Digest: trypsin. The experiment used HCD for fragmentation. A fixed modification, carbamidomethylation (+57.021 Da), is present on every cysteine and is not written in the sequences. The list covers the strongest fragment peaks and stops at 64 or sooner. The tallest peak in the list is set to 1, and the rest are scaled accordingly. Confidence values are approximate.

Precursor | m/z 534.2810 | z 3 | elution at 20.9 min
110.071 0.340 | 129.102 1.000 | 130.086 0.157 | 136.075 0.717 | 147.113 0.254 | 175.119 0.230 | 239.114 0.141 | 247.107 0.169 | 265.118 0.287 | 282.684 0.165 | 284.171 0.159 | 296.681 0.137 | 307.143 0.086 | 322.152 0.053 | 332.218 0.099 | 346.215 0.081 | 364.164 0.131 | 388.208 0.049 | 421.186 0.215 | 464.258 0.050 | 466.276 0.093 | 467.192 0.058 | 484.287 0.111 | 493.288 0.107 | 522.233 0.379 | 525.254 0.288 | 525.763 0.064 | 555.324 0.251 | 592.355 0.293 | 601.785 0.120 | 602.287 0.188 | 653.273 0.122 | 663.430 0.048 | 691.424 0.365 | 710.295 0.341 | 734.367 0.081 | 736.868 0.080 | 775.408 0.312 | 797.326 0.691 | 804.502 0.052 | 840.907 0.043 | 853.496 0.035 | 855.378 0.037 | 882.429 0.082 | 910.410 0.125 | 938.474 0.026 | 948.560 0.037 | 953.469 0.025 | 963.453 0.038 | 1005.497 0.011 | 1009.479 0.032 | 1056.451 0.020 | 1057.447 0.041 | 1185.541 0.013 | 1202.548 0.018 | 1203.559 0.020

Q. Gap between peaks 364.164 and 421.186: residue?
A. The difference is 57.022, which corresponds to glycine (G), residue mass 57.021.

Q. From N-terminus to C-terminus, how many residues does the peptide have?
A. 15 residues.

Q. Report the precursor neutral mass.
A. 1599.821 Da, calculated as (m/z − 1.00728) × 3.

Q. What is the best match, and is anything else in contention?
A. KHQVVVISGMTGCGK
Assignment confidence: 0.98

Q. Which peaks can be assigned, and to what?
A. 147.113 = y1 | 364.164 = y3 | 421.186 = y4 | 522.233 = y5 | 653.273 = y6 | 710.295 = y7 | 797.326 = y8 | 910.410 = y9 | 1009.479 = y10 | 736.868 = y14++ | 493.288 = b4 | 592.355 = b5 | 296.681 = b5++ | 691.424 = b6 | 346.215 = b6++ | 804.502 = b7 | 948.560 = b9 | 129.102 = y1-H2O | 130.086 = y1-NH3 | 663.430 = a6 | 464.258 = internal HQVV | 110.071 = imm(H)

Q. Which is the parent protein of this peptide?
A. Putative ATP-dependent RNA helicase DHX57 (DHX57, Q6P158), residues 559 to 573.